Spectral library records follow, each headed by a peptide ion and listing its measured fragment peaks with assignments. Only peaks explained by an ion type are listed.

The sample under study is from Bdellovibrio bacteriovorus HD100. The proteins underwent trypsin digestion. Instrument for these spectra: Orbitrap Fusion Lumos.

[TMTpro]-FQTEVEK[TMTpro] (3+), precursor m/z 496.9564
[580.361,100] y2
[451.320,94] y1
[452.283,76] b1
[810.432,52] b4
[663.379,42] b3-H2O
[679.430,40] y3
[305.214,34] intact tag
[681.389,30] b3
[562.352,21] y2-H2O
[281.680,17] y2-H2O++
[424.286,15] a1
[782.432,12] a4
[231.097,9] int. TE
[552.346,8] a2
[792.421,7] b4-H2O
[226.165,6] y1++
[213.087,6] int. TE-H2O
[653.398,3] a3
Match confidence: 90%

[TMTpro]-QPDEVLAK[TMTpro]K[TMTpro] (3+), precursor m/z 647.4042
[451.319,100] y1
[433.273,99] b1
[754.469,77] y8++
[305.214,44] intact tag
[405.278,20] a1
[774.393,18] b4
[873.465,16] b5
[645.353,15] b3
[534.376,13] y4++
[477.831,12] y3++
[1507.923,12] y8
[1057.595,11] b7
[954.654,11] y3
[986.547,10] b6
[745.453,8] b8++
[1067.741,7] y4
[583.907,6] y5++
[441.197,6] int. PDEV
Match confidence: 99%

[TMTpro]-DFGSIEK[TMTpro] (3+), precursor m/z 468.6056
[451.319,100] y1
[580.362,54] y2
[711.362,52] b4
[693.351,35] b4-H2O
[624.331,32] b3
[420.241,28] b1
[683.367,19] a4
[562.350,13] y2-H2O
[305.214,11] intact tag
[567.309,11] b2
[281.679,8] y2-H2O++
[539.313,4] a2
[824.445,3] b5
[226.163,3] y1++
[693.441,2] y3
[796.451,2] a5
Match confidence: 98%